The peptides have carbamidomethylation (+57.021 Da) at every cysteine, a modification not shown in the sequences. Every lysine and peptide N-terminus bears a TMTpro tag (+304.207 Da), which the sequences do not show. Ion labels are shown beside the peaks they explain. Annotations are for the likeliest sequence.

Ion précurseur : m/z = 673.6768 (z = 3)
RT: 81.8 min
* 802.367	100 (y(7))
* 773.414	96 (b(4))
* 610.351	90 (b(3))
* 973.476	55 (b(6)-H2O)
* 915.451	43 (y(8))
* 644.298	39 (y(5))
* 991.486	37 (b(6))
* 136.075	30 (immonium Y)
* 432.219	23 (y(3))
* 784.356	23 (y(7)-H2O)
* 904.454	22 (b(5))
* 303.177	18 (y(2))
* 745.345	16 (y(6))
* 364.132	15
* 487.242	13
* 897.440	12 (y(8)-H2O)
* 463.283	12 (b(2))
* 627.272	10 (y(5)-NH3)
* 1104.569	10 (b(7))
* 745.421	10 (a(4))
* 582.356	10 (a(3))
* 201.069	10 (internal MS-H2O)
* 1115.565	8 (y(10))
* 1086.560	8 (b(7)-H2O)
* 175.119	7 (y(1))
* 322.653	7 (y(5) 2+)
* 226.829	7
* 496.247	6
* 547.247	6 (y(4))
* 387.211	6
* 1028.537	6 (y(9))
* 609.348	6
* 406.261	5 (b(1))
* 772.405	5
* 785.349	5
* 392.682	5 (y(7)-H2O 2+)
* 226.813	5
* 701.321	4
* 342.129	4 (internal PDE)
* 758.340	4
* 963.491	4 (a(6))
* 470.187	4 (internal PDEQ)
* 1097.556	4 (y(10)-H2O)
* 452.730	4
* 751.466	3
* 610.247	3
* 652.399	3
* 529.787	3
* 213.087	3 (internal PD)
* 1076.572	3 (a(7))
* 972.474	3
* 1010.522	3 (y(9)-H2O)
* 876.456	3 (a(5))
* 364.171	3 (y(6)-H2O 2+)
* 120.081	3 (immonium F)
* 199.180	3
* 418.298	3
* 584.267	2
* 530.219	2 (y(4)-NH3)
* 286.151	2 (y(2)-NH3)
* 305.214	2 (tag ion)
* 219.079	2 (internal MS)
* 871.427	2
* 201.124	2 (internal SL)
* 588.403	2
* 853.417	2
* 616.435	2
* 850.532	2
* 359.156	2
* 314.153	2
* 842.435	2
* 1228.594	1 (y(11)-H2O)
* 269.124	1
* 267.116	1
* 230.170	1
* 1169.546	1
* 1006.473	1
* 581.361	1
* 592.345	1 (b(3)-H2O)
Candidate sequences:
- TGFYMSLIGTPDEQR (very high)
Mods: only the fixed ones; Calculated mass: 2018.0104 Da; Share of listed intensity explained: 86%; Bonds covered: 14 of 14; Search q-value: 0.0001; Precursor neutral mass: 2018.009 Da
Looks chimeric with: YLAVVYSNSVLSDER (3+), giving b(2) 581.361, b(3) 652.399, b(4) 751.466, b(5) 850.532, y(9) 1006.473, y(10) 1169.546

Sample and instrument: The protease used was trypsin. Run on Orbitrap Fusion Lumos.